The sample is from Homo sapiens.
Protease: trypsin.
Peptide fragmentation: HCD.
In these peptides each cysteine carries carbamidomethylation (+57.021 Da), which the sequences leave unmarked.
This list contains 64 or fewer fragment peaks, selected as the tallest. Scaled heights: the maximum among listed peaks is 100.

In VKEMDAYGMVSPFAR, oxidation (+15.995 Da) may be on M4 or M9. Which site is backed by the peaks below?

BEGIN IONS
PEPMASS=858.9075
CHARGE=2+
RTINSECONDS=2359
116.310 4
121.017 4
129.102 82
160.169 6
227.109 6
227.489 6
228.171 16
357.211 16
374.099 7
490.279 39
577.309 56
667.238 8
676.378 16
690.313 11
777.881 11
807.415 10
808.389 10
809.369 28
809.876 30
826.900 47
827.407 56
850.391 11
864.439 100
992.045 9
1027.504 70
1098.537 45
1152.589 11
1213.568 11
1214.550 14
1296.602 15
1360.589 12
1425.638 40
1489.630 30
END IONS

Ion evidence (y8 at 864.439, y9 at 1027.504 and y10 at 1098.537) fits M4, not M9. So it is M4: VKEM[Oxidation]DAYGMVSPFAR.

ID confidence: confident, 99%
Fragment ions: 864.439 y8, 1027.504 y9, 577.309 y5, 1098.537 y10, 1425.638 y13-CH4SO, 490.279 y4, 1489.630 y13, 809.876 y14++ isotope, 809.369 y14++, 676.378 y6, 228.171 b2, 357.211 b3, 1296.602 y12-CH4SO, 1360.589 y12, 690.313 b6, 1213.568 y11, 850.391 parent-NH3++, 807.415 y7